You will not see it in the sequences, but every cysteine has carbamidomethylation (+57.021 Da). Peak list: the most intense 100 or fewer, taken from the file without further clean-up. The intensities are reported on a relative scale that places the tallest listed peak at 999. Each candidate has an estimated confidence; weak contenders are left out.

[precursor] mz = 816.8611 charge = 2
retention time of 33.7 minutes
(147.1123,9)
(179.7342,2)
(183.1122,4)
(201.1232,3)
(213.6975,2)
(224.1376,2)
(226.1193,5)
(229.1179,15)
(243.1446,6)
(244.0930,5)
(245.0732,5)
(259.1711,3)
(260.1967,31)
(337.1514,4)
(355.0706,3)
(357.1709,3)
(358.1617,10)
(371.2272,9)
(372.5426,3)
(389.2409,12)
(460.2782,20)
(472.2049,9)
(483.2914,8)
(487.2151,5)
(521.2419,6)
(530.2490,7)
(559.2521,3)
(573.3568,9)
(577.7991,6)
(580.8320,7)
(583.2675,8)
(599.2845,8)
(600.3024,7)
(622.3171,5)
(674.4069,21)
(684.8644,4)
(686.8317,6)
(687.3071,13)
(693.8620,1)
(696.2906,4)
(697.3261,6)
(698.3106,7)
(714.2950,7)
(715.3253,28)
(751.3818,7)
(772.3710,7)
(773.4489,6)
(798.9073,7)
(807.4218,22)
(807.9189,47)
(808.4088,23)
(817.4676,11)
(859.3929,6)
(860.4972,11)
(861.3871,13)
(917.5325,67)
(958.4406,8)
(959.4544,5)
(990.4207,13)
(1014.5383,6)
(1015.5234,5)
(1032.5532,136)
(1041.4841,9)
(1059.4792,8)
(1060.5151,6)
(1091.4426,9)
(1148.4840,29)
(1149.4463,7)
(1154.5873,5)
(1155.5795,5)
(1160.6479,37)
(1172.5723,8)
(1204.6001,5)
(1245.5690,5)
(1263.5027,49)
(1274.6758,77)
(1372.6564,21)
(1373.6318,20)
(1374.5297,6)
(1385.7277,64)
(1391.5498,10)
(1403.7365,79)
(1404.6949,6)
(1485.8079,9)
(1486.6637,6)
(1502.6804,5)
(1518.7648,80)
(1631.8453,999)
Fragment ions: 599.2845 [y5] | 714.2950 [y6] | 861.3871 [y7] | 990.4207 [y8] | 1091.4426 [y9] | 1148.4840 [y10] | 1263.5027 [y11] | 1391.5498 [y12] | 696.2906 [y12++] | 1374.5297 [y12-NH3] | 1486.6637 [y13-H2O] | 224.1376 [b3-H2O]
Sequence: GALQDGTEFDSSYSR 90%
PTMs: none
Formula: C68H101N19O28
Mass error: +0.8 ppm
Matched intensity: 7%
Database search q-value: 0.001
Protein's organism: Drosophila melanogaster
Probable second peptide in the scan: IDENKDGSVTLAELK (2+, m/z 816.43): 147.1123 [y1] | 229.1179 [b2] | 260.1967 [y2] | 358.1617 [b3] | 389.2409 [y3] | 460.2782 [y4] | 472.2049 [b4] | 573.3568 [y5] | 600.3024 [b5] | 674.4069 [y6] | 715.3253 [b6] | 917.5325 [y9] | 958.4406 [b9] | 1032.5532 [y10] | 1160.6479 [y11] | 1172.5723 [b11] | 1372.6564 [b13] | 1403.7365 [y13] | 1518.7648 [y14]

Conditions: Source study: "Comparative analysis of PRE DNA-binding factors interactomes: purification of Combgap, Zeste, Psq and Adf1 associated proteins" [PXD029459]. Biological source: Drosophila melanogaster. The sample: strain: S2 cells; material: nuclear extract; extract: immunoprecipitation eluate. Proteolysis: trypsin. These spectra were measured on Orbitrap Fusion Lumos.